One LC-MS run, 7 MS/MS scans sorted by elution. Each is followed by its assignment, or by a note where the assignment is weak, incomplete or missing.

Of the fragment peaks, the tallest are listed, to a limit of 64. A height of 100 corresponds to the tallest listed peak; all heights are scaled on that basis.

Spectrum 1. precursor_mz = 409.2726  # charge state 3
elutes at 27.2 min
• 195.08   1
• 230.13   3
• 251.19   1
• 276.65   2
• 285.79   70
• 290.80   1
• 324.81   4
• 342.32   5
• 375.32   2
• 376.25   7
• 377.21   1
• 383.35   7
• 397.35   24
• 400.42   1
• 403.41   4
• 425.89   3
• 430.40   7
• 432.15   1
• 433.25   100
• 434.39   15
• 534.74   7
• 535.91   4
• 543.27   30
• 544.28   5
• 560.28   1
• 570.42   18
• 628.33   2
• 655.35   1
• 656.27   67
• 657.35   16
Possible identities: {"(tmt)-SILLHGK(tmt)": "99%"}
Modified residues: a TMT 6/10/11-plex tag on the N-terminus and a TMT 6/10/11-plex tag on K7
Theoretical neutral mass: 1224.7960 Da
Mass error: -0.0 ppm
Cleavage: one end was not made by the enzyme
Explained peaks:
• 195.08   1 = ?
• 230.13   3 = ?
• 251.19   1 = ?
• 276.65   2 = ?
• 285.79   70 = y3²⁺
• 290.80   1 = ?
• 324.81   4 = ?
• 342.32   5 = y4²⁺
• 375.32   2 = ?
• 376.25   7 = y1
• 377.21   1 = y1 13C
• 383.35   7 = ?
• 397.35   24 = b5²⁺
• 400.42   1 = ?
• 403.41   4 = precursor-H2O³⁺
• 425.89   3 = b6²⁺
• 430.40   7 = b2
• 432.15   1 = ?
• 433.25   100 = y2
• 434.39   15 = y2 13C
• 534.74   7 = ?
• 535.91   4 = ?
• 543.27   30 = b3
• 544.28   5 = b3 13C
• 560.28   1 = ?
• 570.42   18 = y3
• 628.33   2 = ?
• 655.35   1 = ?
• 656.27   67 = b4
• 657.35   16 = b4 13C

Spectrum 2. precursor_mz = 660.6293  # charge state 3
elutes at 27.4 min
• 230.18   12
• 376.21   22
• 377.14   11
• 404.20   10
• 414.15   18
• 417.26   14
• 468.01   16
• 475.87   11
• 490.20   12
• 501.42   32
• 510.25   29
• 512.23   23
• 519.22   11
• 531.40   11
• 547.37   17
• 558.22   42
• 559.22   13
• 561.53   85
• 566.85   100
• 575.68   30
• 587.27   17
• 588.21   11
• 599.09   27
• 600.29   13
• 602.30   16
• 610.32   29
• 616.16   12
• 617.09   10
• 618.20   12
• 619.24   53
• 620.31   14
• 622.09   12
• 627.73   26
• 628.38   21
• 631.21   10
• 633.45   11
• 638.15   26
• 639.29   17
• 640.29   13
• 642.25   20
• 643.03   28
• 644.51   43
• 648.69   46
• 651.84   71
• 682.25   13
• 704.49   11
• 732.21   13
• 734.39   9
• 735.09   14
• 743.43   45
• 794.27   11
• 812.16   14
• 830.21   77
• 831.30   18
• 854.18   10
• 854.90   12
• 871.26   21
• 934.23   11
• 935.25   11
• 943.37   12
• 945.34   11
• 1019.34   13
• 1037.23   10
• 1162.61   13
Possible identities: {"(tmt)-EQMMNSSISSGSGS(ph)LR": "90%"}
Modified residues: a TMT 6/10/11-plex tag on the N-terminus and phosphorylation on S14
Theoretical neutral mass: 1978.8692 Da
Mass error: -1.6 ppm
Explained peaks:
• 230.18   12 = ?
• 376.21   22 = ?
• 377.14   11 = ?
• 404.20   10 = ?
• 414.15   18 = y4-H3PO4
• 417.26   14 = ?
• 468.01   16 = ?
• 475.87   11 = ?
• 490.20   12 = ?
• 501.42   32 = y5-H3PO4
• 510.25   29 = ?
• 512.23   23 = y4
• 519.22   11 = ?
• 531.40   11 = ?
• 547.37   17 = ?
• 558.22   42 = y6-H3PO4
• 559.22   13 = ?
• 561.53   85 = ?
• 566.85   100 = b8-H2O²⁺
• 575.68   30 = b8²⁺
• 587.27   17 = ?
• 588.21   11 = ?
• 599.09   27 = y5
• 600.29   13 = ?
• 602.30   16 = ?
• 610.32   29 = ?
• 616.16   12 = y12²⁺
• 617.09   10 = ?
• 618.20   12 = b3
• 619.24   53 = b9²⁺
• 620.31   14 = ?
• 622.09   12 = ?
• 627.73   26 = ?
• 628.38   21 = ?
• 631.21   10 = ?
• 633.45   11 = ?
• 638.15   26 = y6-H2O
• 639.29   17 = ?
• 640.29   13 = ?
• 642.25   20 = ?
• 643.03   28 = ?
• 644.51   43 = ?
• 648.69   46 = ?
• 651.84   71 = ?
• 682.25   13 = y13²⁺ or b11-H2O²⁺
• 704.49   11 = ?
• 732.21   13 = b4-NH3 or y8-H3PO4
• 734.39   9 = ?
• 735.09   14 = b12²⁺
• 743.43   45 = y7
• 794.27   11 = ?
• 812.16   14 = ?
• 830.21   77 = y8
• 831.30   18 = y8 13C
• 854.18   10 = ?
• 854.90   12 = ?
• 871.26   21 = ?
• 934.23   11 = ?
• 935.25   11 = ?
• 943.37   12 = y9
• 945.34   11 = ?
• 1019.34   13 = b7-H2O or y11-H3PO4
• 1037.23   10 = b7
• 1162.61   13 = ?

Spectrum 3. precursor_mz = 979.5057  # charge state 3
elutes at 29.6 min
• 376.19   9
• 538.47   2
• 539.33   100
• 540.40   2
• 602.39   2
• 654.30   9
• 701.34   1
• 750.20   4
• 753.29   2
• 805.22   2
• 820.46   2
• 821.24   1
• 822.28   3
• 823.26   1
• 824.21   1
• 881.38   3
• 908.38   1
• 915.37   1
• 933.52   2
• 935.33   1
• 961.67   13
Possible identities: {"(tmt)-VSTLAGPSSDDENEEESK(tmt)PEK(tmt) as its M+1 isotope": "60%"}
Explained peaks:
• 376.19   9 = y1
• 538.47   2 = ?
• 539.33   100 = ?
• 540.40   2 = ?
• 602.39   2 = ?
• 654.30   9 = ?
• 701.34   1 = ?
• 750.20   4 = ?
• 753.29   2 = ?
• 805.22   2 = ?
• 820.46   2 = ?
• 821.24   1 = ?
• 822.28   3 = ?
• 823.26   1 = ?
• 824.21   1 = ?
• 881.38   3 = b15²⁺
• 908.38   1 = ?
• 915.37   1 = ?
• 933.52   2 = ?
• 935.33   1 = ?
• 961.67   13 = ?

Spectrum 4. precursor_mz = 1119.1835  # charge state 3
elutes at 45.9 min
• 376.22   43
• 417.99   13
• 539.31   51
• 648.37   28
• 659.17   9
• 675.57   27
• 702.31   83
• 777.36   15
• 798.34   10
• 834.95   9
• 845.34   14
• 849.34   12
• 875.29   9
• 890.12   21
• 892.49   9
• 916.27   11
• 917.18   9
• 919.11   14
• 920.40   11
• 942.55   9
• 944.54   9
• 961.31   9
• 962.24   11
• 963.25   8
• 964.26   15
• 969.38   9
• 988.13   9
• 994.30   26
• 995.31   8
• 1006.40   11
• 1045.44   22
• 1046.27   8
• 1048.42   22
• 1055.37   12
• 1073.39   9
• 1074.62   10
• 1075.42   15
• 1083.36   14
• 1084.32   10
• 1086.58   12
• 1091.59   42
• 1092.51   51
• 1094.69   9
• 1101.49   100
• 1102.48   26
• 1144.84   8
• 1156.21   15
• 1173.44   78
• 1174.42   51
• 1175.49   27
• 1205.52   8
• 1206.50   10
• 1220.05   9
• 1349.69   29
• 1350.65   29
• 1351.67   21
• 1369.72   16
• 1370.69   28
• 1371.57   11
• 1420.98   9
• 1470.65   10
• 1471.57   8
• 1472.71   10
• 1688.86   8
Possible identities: {"(tmt)-EDGQWAEQPVTGC(cam)SC(cam)APGFEAAEGNTK(tmt) as its M+1 isotope": "80%", "(tmt)-EDGQWAEQ(deam)PVTGC(cam)SC(cam)APGFEAAEGNTK(tmt)": "10%"}
The extra dalton could be deamidation or an isotope peak.
Explained peaks under the best match:
• 376.22   43 = y1
• 417.99   13 = ?
• 539.31   51 = ?
• 648.37   28 = y4
• 659.17   9 = b4
• 675.57   27 = y11²⁺
• 702.31   83 = ?
• 777.36   15 = y5
• 798.34   10 = ?
• 834.95   9 = ?
• 845.34   14 = b5
• 849.34   12 = ?
• 875.29   9 = ?
• 890.12   21 = ?
• 892.49   9 = ?
• 916.27   11 = b6
• 917.18   9 = ?
• 919.11   14 = ?
• 920.40   11 = ?
• 942.55   9 = ?
• 944.54   9 = ?
• 961.31   9 = ?
• 962.24   11 = ?
• 963.25   8 = ?
• 964.26   15 = ?
• 969.38   9 = ?
• 988.13   9 = ?
• 994.30   26 = ?
• 995.31   8 = ?
• 1006.40   11 = ?
• 1045.44   22 = b7
• 1046.27   8 = b7 13C
• 1048.42   22 = y8
• 1055.37   12 = ?
• 1073.39   9 = ?
• 1074.62   10 = ?
• 1075.42   15 = ?
• 1083.36   14 = ?
• 1084.32   10 = ?
• 1086.58   12 = ?
• 1091.59   42 = y19²⁺
• 1092.51   51 = ?
• 1094.69   9 = ?
• 1101.49   100 = ?
• 1102.48   26 = ?
• 1144.84   8 = ?
• 1156.21   15 = ?
• 1173.44   78 = b8
• 1174.42   51 = b8 13C
• 1175.49   27 = ?
• 1205.52   8 = ?
• 1206.50   10 = ?
• 1220.05   9 = y21²⁺
• 1349.69   29 = y11
• 1350.65   29 = y11 13C
• 1351.67   21 = ?
• 1369.72   16 = b10
• 1370.69   28 = ?
• 1371.57   11 = ?
• 1420.98   9 = ?
• 1470.65   10 = b11
• 1471.57   8 = b11 13C
• 1472.71   10 = ?
• 1688.86   8 = ?

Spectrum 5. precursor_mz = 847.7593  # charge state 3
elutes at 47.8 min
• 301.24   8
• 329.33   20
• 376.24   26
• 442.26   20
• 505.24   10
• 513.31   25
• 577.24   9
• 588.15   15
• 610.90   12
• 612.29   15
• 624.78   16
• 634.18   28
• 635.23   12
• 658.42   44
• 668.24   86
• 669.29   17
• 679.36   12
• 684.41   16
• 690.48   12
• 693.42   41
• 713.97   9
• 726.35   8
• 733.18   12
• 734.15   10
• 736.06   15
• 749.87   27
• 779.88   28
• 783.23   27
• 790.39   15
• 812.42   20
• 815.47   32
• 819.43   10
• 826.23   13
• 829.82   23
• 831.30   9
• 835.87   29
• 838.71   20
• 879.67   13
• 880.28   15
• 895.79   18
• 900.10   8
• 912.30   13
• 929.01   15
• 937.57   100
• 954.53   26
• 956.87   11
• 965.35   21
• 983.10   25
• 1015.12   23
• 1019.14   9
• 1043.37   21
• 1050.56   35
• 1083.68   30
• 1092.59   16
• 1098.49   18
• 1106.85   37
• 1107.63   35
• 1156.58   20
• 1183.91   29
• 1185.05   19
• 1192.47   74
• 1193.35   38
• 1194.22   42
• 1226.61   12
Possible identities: unknown

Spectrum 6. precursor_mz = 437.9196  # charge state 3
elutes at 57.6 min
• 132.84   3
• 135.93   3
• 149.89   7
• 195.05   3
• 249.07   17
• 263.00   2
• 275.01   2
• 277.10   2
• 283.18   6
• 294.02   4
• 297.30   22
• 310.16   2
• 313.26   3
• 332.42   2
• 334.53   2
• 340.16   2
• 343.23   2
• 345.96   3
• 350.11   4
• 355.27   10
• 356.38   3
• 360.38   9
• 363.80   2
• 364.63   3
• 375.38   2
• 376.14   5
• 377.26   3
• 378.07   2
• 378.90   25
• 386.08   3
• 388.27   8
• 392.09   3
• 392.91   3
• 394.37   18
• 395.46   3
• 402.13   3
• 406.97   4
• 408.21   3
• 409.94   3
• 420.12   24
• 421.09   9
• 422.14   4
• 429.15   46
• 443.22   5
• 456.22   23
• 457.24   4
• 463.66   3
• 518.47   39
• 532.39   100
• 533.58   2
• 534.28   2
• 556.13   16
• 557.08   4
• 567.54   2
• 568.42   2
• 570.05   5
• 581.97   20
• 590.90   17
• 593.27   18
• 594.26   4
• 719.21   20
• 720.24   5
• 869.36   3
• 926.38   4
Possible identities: {"(tmt)-LLHYLGHVM": "99%"}
Modified residues: a TMT 6/10/11-plex tag on the N-terminus
Theoretical neutral mass: 1310.7372 Da
Mass error: -0.2 ppm
Cleavage: one end was not made by the enzyme
Explained peaks:
• 132.84   3 = ?
• 135.93   3 = imm Y
• 149.89   7 = y1
• 195.05   3 = ?
• 249.07   17 = y2
• 263.00   2 = ?
• 275.01   2 = ?
• 277.10   2 = ?
• 283.18   6 = ?
• 294.02   4 = ?
• 297.30   22 = b3²⁺
• 310.16   2 = ?
• 313.26   3 = ?
• 332.42   2 = ?
• 334.53   2 = ?
• 340.16   2 = ?
• 343.23   2 = b1
• 345.96   3 = ?
• 350.11   4 = ?
• 355.27   10 = b7³⁺
• 356.38   3 = ?
• 360.38   9 = y6²⁺
• 363.80   2 = ?
• 364.63   3 = ?
• 375.38   2 = ?
• 376.14   5 = ?
• 377.26   3 = ?
• 378.07   2 = ?
• 378.90   25 = b4²⁺
• 386.08   3 = y3
• 388.27   8 = ?
• 392.09   3 = ?
• 392.91   3 = ?
• 394.37   18 = ?
• 395.46   3 = ?
• 402.13   3 = ?
• 406.97   4 = ?
• 408.21   3 = ?
• 409.94   3 = ?
• 420.12   24 = ?
• 421.09   9 = ?
• 422.14   4 = ?
• 429.15   46 = y7²⁺
• 443.22   5 = y4
• 456.22   23 = b2
• 457.24   4 = b2 13C
• 463.66   3 = b6²⁺
• 518.47   39 = ?
• 532.39   100 = b7²⁺
• 533.58   2 = ?
• 534.28   2 = ?
• 556.13   16 = y5
• 557.08   4 = y5 13C
• 567.54   2 = ?
• 568.42   2 = ?
• 570.05   5 = ?
• 581.97   20 = b8²⁺
• 590.90   17 = ?
• 593.27   18 = b3
• 594.26   4 = b3 13C
• 719.21   20 = y6
• 720.24   5 = y6 13C
• 869.36   3 = b5
• 926.38   4 = b6

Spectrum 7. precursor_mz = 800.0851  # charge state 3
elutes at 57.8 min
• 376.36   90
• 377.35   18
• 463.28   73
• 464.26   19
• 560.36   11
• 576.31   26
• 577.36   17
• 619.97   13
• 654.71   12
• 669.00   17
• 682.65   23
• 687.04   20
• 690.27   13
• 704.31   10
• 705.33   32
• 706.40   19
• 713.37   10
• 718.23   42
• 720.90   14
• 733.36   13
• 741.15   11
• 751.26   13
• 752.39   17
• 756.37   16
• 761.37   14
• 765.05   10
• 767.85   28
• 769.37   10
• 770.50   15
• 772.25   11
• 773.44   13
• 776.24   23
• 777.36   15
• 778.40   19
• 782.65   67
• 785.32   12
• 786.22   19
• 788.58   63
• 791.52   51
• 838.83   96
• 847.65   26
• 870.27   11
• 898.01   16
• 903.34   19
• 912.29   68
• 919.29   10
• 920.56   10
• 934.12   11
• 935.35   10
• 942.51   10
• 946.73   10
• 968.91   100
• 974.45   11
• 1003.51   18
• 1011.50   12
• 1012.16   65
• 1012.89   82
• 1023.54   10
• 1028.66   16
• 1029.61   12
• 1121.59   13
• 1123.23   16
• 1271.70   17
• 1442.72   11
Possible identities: {"(tmt)-ITVFDENADEASTAELSK(tmt)": "90%"}
Modified residues: a TMT 6/10/11-plex tag on the N-terminus and a TMT 6/10/11-plex tag on K18
Theoretical neutral mass: 2397.2317 Da
Mass error: +0.7 ppm
Explained peaks:
• 376.36   90 = y1
• 377.35   18 = y1 13C
• 463.28   73 = y2
• 464.26   19 = y2 13C
• 560.36   11 = ?
• 576.31   26 = y3
• 577.36   17 = ?
• 619.97   13 = ?
• 654.71   12 = ?
• 669.00   17 = ?
• 682.65   23 = ?
• 687.04   20 = ?
• 690.27   13 = b4
• 704.31   10 = ?
• 705.33   32 = y4
• 706.40   19 = y4 13C
• 713.37   10 = ?
• 718.23   42 = b11²⁺
• 720.90   14 = ?
• 733.36   13 = y12²⁺
• 741.15   11 = ?
• 751.26   13 = ?
• 752.39   17 = b12-H2O²⁺
• 756.37   16 = ?
• 761.37   14 = b12²⁺
• 765.05   10 = ?
• 767.85   28 = ?
• 769.37   10 = ?
• 770.50   15 = ?
• 772.25   11 = ?
• 773.44   13 = ?
• 776.24   23 = ?
• 777.36   15 = ?
• 778.40   19 = ?
• 782.65   67 = ?
• 785.32   12 = ?
• 786.22   19 = ?
• 788.58   63 = ?
• 791.52   51 = ?
• 838.83   96 = ?
• 847.65   26 = b14²⁺
• 870.27   11 = ?
• 898.01   16 = ?
• 903.34   19 = ?
• 912.29   68 = b15²⁺
• 919.29   10 = ?
• 920.56   10 = ?
• 934.12   11 = ?
• 935.35   10 = ?
• 942.51   10 = ?
• 946.73   10 = ?
• 968.91   100 = b16²⁺
• 974.45   11 = ?
• 1003.51   18 = ?
• 1011.50   12 = ?
• 1012.16   65 = b17²⁺
• 1012.89   82 = ?
• 1023.54   10 = ?
• 1028.66   16 = y17²⁺
• 1029.61   12 = ?
• 1121.59   13 = ?
• 1123.23   16 = ?
• 1271.70   17 = ?
• 1442.72   11 = ?

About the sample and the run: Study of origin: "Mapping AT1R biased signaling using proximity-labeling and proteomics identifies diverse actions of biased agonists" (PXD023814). The sample was obtained from Homo sapiens. The enzyme used for digestion was trypsin. Fragmented by CID. The fragment scans are low resolution (about ±0.5 m/z).